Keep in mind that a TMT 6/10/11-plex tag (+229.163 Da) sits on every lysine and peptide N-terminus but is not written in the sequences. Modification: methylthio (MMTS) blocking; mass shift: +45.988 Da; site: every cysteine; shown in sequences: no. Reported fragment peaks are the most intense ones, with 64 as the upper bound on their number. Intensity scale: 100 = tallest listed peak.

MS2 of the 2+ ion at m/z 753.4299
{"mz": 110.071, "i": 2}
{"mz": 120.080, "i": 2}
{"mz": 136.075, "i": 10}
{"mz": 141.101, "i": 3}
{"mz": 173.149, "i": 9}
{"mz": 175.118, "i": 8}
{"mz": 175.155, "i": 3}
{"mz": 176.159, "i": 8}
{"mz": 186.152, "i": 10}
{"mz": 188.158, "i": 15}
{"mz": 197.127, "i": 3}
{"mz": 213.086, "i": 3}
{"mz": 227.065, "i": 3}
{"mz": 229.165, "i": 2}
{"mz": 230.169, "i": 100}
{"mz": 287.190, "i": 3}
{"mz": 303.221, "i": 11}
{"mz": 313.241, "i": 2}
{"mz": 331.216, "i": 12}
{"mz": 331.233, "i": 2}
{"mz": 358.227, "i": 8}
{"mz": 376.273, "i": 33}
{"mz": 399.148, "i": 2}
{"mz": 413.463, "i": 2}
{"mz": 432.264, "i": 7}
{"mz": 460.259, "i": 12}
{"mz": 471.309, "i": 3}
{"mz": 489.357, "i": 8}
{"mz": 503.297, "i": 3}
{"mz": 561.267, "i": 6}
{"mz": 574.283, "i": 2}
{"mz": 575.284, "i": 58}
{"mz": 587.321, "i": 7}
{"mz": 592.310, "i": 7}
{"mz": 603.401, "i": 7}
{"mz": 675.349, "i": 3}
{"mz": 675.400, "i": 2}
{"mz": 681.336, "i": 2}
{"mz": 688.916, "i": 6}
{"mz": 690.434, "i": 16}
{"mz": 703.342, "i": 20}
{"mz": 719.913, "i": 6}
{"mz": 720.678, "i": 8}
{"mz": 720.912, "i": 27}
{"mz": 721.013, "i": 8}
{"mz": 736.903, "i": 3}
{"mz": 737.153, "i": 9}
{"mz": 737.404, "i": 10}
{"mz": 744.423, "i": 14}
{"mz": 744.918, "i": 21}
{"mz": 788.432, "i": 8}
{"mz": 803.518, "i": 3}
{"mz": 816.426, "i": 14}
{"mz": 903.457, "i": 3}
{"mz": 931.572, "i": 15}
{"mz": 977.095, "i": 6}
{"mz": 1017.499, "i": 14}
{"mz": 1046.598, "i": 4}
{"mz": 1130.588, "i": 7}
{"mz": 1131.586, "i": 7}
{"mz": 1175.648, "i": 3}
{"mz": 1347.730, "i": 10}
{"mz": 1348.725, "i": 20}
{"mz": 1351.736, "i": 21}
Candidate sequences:
1. TEQDLLSNK	55%
2. TEDQLLSNK	25%
3. TEQDLSLNK	15%
These differ by one swap of neighbours.
Ions assigned under the best match: 230.17 [intact tag]; 376.27 [y1]; 744.92 [precursor-17^2]; 703.34 [b4]; 690.43 [y4]; 816.43 [b5]; 744.42 [precursor-18^2]; 460.26 [b2]; 331.22 [b1]; 303.22 [a1]; 788.43 [a5]; 432.26 [a2]; 1131.59 [b8 isotope]; 1130.59 [b8]; 1046.60 [y7]; 1175.65 [y8]; 675.35 [a4]; 803.52 [y5]

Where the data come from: Organisms in this study: Mus musculus and Rattus norvegicus. The proteins underwent trypsin digestion. Spectrometer: Q Exactive HF.